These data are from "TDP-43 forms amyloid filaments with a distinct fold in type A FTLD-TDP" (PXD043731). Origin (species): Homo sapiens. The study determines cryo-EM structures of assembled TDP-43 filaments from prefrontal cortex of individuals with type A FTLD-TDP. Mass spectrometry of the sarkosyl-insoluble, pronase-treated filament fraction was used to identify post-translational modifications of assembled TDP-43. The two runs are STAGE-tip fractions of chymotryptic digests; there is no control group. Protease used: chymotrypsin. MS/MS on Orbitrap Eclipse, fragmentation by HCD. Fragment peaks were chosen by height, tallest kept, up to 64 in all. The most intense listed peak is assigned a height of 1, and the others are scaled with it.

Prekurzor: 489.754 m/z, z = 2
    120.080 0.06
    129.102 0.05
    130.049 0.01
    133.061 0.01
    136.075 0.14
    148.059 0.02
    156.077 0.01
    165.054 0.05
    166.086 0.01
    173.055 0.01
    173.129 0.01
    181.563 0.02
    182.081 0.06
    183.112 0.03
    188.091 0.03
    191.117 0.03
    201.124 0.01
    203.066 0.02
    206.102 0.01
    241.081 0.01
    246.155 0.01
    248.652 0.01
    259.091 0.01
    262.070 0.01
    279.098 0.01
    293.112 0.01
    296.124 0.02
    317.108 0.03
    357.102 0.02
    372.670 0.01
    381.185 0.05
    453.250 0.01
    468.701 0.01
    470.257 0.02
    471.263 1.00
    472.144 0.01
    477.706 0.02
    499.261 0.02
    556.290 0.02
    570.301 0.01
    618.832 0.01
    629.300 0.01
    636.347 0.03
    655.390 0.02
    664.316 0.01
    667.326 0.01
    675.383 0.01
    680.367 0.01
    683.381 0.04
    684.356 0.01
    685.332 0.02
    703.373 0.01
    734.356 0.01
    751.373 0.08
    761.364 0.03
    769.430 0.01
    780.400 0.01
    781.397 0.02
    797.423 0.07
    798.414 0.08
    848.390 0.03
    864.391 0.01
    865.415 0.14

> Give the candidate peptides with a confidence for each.
LNDRLANY
Confidence in the match: 99%

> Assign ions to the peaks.
y1 +Y (182.081), y2 +N (296.124), y5 +RLA (636.347), y6 +D (751.373), y7 +N (865.415), b4 (499.261), b6 +LA (683.381), b7 +N (797.423), y2-NH3 (279.098), y7-NH3 (848.390), b7-NH3 (780.400), a4 (471.263), a6 (655.390), a7 (769.430), imm Y (136.075)

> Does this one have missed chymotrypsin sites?
2 missed: after L1 and L5.

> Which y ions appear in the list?
y1, y2, y5, y6 and y7.

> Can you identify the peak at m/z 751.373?
m/z 751.373: y6, the last 6 residues (DRLANY), charge 1+.